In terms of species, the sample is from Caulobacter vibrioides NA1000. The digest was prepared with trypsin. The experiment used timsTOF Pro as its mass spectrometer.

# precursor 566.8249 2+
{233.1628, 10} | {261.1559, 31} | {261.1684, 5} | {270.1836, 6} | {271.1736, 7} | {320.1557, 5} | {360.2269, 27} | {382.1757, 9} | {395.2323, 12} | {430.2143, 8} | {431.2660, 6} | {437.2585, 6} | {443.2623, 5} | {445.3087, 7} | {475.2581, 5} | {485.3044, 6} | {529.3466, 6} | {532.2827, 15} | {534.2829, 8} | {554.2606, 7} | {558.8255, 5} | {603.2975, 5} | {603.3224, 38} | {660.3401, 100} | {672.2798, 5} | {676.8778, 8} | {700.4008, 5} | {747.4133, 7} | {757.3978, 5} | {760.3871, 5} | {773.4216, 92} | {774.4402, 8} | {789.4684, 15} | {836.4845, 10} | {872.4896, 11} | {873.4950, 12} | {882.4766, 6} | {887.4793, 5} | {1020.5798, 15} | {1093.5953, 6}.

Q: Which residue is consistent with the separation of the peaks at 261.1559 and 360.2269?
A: Gap 99.0710: valine (V), residue mass 99.0684.

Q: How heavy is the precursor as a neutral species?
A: 1131.635 Da; that is (m/z − 1.00728) times 2.

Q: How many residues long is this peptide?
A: 12 residues long.

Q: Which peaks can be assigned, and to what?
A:
a2	233.1628
b2	261.1559
b3	360.2269
y5	475.2581
y6	532.2827
y7	603.3224
y8	660.3401
y9	773.4216
y10	872.4896
y10 isotope	873.4950

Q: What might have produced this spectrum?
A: LFVIGAGSGGVR (99%)

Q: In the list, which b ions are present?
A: b2 and b3.

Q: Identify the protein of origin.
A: Glutathione reductase (CCNA_02387, A0A0H3C9N8), residues 8 to 19.